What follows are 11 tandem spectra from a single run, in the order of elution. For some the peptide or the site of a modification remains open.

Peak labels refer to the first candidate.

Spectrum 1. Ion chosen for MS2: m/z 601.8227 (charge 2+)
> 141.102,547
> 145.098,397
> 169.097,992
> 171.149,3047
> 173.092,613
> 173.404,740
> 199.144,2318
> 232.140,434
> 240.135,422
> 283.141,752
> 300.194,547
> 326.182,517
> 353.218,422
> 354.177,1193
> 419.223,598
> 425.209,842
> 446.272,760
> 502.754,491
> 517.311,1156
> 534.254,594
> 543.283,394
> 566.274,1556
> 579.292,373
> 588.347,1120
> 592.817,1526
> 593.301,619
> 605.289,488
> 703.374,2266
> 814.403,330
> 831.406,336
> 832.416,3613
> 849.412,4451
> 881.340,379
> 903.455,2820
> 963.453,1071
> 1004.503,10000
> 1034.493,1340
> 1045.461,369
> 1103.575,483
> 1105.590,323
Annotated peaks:
y2 +GR 232.140
y4 +TL 446.272
y5 +A 517.311
y6 +A 588.347
y7 +D 703.374
y8 +E 832.416
y9 +A 903.455
y10 +T 1004.503
y10²⁺ 502.754
y11 +V 1103.575
b2 +VV 199.144
b3 +T 300.194
y8-H2O 814.403
y11-H2O²⁺ 543.283
b4-H2O 353.218
a2 171.149
precursor-H2O²⁺ 592.817
internal TA-CO 145.098
internal TA 173.092
Matches: {"VVTAEDAATLGR": "99%"}
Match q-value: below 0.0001 | Neutral mass: 1201.631 Da | Residues whose order the peaks leave open: T9-L10, G11-R12

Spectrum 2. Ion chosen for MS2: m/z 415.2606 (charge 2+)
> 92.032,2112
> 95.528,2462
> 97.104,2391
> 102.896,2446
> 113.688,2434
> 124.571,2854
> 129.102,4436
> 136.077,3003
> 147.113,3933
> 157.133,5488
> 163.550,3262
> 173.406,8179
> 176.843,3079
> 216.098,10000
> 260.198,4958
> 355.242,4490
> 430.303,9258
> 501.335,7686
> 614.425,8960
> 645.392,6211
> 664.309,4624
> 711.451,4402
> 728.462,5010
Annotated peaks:
y1 +K 147.113
y2 +L 260.198
y4 +AV 430.303
y5 +A 501.335
y6 +L 614.425
y7 +N 728.462
b2 +TN 216.098
y1-H2O 129.102
y7-NH3 711.451
Matches: {"TNLAAVLK": "99%"}
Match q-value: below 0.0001 | Neutral mass: 828.507 Da | Residues whose order the peaks leave open: A5-V6

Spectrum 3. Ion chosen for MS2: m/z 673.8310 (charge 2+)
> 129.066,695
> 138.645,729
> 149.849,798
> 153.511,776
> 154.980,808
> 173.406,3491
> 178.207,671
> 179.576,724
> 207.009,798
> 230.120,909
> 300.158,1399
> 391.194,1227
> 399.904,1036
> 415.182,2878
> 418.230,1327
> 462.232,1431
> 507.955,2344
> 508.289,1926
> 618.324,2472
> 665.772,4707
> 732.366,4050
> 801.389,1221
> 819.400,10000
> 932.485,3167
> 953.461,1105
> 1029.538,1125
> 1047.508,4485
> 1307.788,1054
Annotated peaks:
y3 +SER 391.194
y4 +A 462.232
y6 +GV 618.324
y7 +N 732.366
y8 +S 819.400
y9 +L 932.485
y10 +D 1047.508
b3 +ADL 300.158
b4 +D 415.182
y8-H2O 801.389
Matches: {"ADLDLSNGVASER": "99%"}
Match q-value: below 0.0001 | Neutral mass: 1345.647 Da | Residues whose order the peaks leave open: A1-L3, G8-V9, S11-R13

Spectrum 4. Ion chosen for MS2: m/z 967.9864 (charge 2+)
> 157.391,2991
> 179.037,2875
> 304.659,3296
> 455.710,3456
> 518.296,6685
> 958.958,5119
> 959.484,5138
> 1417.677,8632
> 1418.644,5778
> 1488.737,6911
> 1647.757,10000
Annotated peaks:
y4 518.296
b12 1417.677
b14 +TE 1647.757
y12-NH3 1488.737
precursor-NH3²⁺ 959.484
Matches: {"VMAQPVIEDRYDTELR": "60%", "anything else": "40%"}
Neutral mass: 1933.958 Da

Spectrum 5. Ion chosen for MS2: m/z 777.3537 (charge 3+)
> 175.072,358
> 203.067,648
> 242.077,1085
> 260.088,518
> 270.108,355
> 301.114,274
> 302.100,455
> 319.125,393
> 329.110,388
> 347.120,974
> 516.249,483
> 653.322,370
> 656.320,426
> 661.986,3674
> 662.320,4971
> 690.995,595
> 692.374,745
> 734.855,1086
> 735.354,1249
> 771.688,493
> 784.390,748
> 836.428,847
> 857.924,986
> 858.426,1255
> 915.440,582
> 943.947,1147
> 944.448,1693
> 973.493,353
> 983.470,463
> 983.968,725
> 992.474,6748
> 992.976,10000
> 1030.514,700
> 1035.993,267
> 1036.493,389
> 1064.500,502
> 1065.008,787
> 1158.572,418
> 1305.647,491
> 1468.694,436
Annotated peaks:
y6 692.374
y8 +GS 836.428
y9 +H 973.493
y10 +G 1030.514
y11 +Q 1158.572
y12 +F 1305.647
y12²⁺ 653.322
y13 +Y 1468.694
y13²⁺ 734.855
y14²⁺ +V 784.390
y15²⁺ +F 857.924
y16²⁺ +D 915.440
y17²⁺ +G 943.947
y18²⁺ +P 992.474
y19²⁺ +S 1035.993
y19³⁺ 690.995
y20²⁺ +G 1064.500
b2 +DS 203.067
b3 +G 260.088
b4 +S 347.120
y18-H2O²⁺ 983.470
y18-NH3²⁺ 983.968
b3-H2O 242.077
b4-H2O 329.110
a2 175.072
a4 319.125
precursor-NH3³⁺ 771.688
internal PGD 270.108
internal PGDFV 516.249
y13²⁺ M+1 735.354
y15²⁺ M+1 858.426
y17²⁺ M+1 944.448
y18²⁺ M+1 992.976
y19²⁺ M+1 1036.493
y20²⁺ M+1 1065.008
Matches: {"DSGSPGDFVYFQGHGSPGIYSR": "99%"}
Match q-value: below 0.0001 | Neutral mass: 2329.039 Da | Residues whose order the peaks leave open: D1-S2, G15-S16, P17-R22

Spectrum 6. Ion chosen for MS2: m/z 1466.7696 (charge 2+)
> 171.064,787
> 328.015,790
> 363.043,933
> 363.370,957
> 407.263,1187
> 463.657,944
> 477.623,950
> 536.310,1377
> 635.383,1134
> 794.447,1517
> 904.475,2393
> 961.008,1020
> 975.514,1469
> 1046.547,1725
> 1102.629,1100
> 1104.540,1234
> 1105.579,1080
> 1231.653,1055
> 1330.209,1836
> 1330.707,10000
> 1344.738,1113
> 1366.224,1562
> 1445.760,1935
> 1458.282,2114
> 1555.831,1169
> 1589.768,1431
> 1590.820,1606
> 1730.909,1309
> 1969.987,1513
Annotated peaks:
y3 +FIK 407.263
y4 +E 536.310
y5 +V 635.383
y8 +GPD 904.475
y9 +A 975.514
y10 +E 1104.540
y25²⁺ 1330.209
b8 794.447
precursor-NH3²⁺ 1458.282
Matches: {"TTAPPNLVLGHEITGEVVEAGPDVEFIK": "90%"}
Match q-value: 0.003 | Neutral mass: 2931.525 Da | Residues whose order the peaks leave open: T1-A3, P4-V8, L9-V18, G21-D23, F26-K28

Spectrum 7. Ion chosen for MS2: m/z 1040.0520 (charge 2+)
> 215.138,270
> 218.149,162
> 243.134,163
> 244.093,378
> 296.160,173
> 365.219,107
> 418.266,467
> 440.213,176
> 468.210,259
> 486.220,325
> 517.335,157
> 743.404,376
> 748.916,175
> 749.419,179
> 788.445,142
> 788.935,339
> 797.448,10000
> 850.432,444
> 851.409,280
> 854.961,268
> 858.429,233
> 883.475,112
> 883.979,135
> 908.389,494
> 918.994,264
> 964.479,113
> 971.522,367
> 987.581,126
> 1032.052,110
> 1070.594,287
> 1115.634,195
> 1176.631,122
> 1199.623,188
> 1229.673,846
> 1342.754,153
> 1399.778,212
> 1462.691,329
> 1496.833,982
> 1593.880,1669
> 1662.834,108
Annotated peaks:
y2 +AK 218.149
y4 +SI 418.266
y5 +V 517.335
y9 987.581
y10 +Q 1115.634
y11 +N 1229.673
y12 +I 1342.754
y13 +G 1399.778
y14 +P 1496.833
y14²⁺ 748.916
y15 +P 1593.880
y15²⁺ 797.448
y16²⁺ +D 854.961
y17²⁺ +G 883.475
y18²⁺ +A 918.994
b2 +EI 243.134
b5 +AGD 486.220
b9 850.432
b10 +N 964.479
y15-H2O²⁺ 788.445
y15-NH3²⁺ 788.935
b3-H2O 296.160
b5-H2O 468.210
a2 215.138
internal AGD 244.093
internal PPGI 365.219
y14²⁺ M+1 749.419
y17²⁺ M+1 883.979
Matches: {"EIAGDPPGINQEDLLVSIAK": "99%"}
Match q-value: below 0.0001 | Neutral mass: 2078.089 Da | Residues whose order the peaks leave open: E1-I2, E12-L15, S17-I18, A19-K20

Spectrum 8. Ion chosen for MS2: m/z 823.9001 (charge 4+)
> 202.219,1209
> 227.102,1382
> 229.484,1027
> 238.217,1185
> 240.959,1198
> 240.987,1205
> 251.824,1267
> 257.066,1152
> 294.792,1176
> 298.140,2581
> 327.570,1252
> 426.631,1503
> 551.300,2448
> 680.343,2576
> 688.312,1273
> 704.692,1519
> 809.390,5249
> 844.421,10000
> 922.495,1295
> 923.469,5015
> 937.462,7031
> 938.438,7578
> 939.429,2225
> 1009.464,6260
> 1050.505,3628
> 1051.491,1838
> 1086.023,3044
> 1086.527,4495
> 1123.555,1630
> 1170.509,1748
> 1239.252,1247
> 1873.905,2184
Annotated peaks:
y4 551.300
y5 +E 680.343
y6 +E 809.390
y7 +E 938.438
y8 +A 1009.464
b16²⁺ 844.421
b17 +W 1873.905
b17²⁺ 937.462
b19²⁺ +PE 1050.505
b20²⁺ +A 1086.023
internal PE 227.102
internal PEA 298.140
b20²⁺ M+1 1086.527
Matches: {"SIADLLSEHGHVVEEAWPEALAEEEFQTR": "90%"}
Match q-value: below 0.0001 | Neutral mass: 3291.571 Da | Residues whose order the peaks leave open: S1-A16, P18-E19, F26-R29

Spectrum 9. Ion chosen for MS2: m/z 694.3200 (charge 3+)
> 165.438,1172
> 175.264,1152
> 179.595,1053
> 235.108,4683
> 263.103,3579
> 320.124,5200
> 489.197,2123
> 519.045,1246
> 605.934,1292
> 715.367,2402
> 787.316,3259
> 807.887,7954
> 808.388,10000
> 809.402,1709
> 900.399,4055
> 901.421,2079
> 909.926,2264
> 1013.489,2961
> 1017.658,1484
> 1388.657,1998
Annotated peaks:
y6 787.316
y7 +I 900.399
y8 +I 1013.489
y11 +FDL 1388.657
y13²⁺ +PE 807.887
y15²⁺ +GF 909.926
b2 +DF 263.103
b3 +G 320.124
y15-NH3²⁺ 901.421
a2 235.108
internal PEFD 489.197
internal PEFDLI 715.367
y13²⁺ M+1 808.388
Matches: {"DFGFPEFDLIIC(cam)DEAHR": "90%"}
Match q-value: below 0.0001 | Neutral mass: 2079.938 Da | Residues whose order the peaks leave open: D1-F2, P5-E6, F7-L9, C12-R17

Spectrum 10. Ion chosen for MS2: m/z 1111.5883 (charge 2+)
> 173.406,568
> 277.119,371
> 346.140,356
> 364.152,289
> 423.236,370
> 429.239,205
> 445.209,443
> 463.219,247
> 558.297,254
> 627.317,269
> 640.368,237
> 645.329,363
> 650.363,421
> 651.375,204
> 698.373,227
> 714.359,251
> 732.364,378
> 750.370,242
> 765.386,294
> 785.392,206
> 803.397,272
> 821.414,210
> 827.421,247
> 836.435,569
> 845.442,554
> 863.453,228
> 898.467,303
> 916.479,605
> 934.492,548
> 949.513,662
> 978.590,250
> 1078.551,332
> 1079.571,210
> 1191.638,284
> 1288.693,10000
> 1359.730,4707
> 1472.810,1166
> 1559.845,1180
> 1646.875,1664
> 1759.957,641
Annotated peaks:
y3 +TFR 423.236
y5 +QV 650.363
y6 +D 765.386
y7 +A 836.435
y8 +L 949.513
y9 +E 1078.551
y10 +L 1191.638
y11 +P 1288.693
y12 +A 1359.730
y13 +L 1472.810
y14 +S 1559.845
y15 +S 1646.875
y16 +L 1759.957
b2 +FE 277.119
b3 +S 364.152
b4 +V 463.219
b7 +LSS 750.370
b8 +L 863.453
b9 +A 934.492
b3-H2O 346.140
b4-H2O 445.209
b5-H2O 558.297
b6-H2O 645.329
b7-H2O 732.364
b8-H2O 845.442
b9-H2O 916.479
Matches: {"FESVLSSLAPLELADQVTFR": "99%"}
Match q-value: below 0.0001 | Neutral mass: 2221.162 Da | Residues whose order the peaks leave open: F1-E2, Q16-V17, T18-R20

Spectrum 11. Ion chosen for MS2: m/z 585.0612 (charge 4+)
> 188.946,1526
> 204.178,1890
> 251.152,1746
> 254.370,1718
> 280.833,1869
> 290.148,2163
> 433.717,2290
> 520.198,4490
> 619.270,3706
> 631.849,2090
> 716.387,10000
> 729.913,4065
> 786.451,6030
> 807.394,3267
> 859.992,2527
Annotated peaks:
y2 +DR 290.148
y4 +DD 520.198
y5 +V 619.270
y12²⁺ 716.387
b2 +IH 251.152
b8 807.394
b12²⁺ 631.849
b14²⁺ +PV 729.913
b15²⁺ +L 786.451
b16²⁺ +F 859.992
Matches: {"IHALAGDEVSLRPVLFVDDDR": "90%"}
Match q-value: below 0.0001 | Neutral mass: 2336.216 Da | Residues whose order the peaks leave open: I1-H2, A3-E8, S10-R12, P13-V14, D20-R21

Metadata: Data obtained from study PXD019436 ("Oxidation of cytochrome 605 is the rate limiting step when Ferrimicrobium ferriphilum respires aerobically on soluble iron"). Source organism: Ferrimicrobium acidiphilum DSM 19497. Sample details: strain: DSM 19497; material: cells. Protein cleavage by trypsin. Run on Orbitrap Fusion, fragmented with HCD.